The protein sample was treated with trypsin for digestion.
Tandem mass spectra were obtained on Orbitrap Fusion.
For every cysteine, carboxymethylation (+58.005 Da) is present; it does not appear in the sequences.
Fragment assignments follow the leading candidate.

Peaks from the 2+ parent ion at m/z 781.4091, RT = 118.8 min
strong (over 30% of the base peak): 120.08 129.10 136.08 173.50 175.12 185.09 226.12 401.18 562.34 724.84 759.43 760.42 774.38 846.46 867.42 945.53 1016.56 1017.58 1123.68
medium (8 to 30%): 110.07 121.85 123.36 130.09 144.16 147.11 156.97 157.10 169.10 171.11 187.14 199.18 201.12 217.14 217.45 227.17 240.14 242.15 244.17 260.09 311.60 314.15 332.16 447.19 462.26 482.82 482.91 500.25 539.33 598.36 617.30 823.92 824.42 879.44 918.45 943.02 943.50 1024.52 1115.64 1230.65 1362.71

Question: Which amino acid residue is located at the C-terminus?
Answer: That is lysine (K).

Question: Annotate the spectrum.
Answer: F immonium 120.08, y(1)-H2O 129.10, y(1)-NH3 130.09, y(1) 147.11, a(2) 157.10, b(2) 185.09, b(3)-H2O 314.15, b(3) 332.16, b(4) 447.19, y(4) 462.26, b(6) 617.30, y(7) 759.43, y(8) 846.46, y(9) 945.53, y(10) 1016.56, y(11) 1115.64, y(12) 1230.65

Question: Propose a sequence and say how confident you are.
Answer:
1. SPFS[Formyl]VAVSPSLDLSK 90%

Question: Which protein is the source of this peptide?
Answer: Filamin-A (FLNA, P21333), residues 959 to 973.

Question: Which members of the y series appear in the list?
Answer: y1, y4, y7, y8, y9, y10, y11 and y12.

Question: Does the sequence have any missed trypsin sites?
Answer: No.